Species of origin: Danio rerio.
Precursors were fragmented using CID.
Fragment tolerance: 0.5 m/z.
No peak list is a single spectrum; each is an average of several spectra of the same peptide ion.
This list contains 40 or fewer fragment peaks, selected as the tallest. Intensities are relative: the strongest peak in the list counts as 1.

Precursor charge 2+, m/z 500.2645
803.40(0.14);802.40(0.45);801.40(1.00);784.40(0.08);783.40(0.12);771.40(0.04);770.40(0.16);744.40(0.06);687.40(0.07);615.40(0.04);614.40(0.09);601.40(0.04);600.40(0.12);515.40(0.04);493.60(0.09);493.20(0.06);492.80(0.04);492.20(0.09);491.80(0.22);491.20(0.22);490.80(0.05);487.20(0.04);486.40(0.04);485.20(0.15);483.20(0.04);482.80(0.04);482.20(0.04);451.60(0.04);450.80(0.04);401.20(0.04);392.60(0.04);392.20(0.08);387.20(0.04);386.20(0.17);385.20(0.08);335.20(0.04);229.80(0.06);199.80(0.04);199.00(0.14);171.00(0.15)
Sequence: VVGGSDVRPN
Estimated confidence: 0.99
Modified residues: none
Calculated monoisotopic mass: 998.5145 Da
Bonds covered: 8 of 9
Residues whose order the peaks leave open: P9-N10
Peak annotations: {"171.00": "a2", "199.00": "b2", "386.20": "y3", "387.20": "y3 isotope", "392.20": "y8-H2O++", "401.20": "y8++", "450.80": "y9++", "485.20": "y4", "486.40": "y4 isotope", "491.20": "p-H2O++", "515.40": "b6", "600.40": "y5", "601.40": "y5 isotope", "614.40": "b7", "615.40": "b7 isotope", "687.40": "y6", "744.40": "y7", "770.40": "b8", "771.40": "b8 isotope", "783.40": "y8-H2O", "801.40": "y8", "802.40": "y8 isotope"}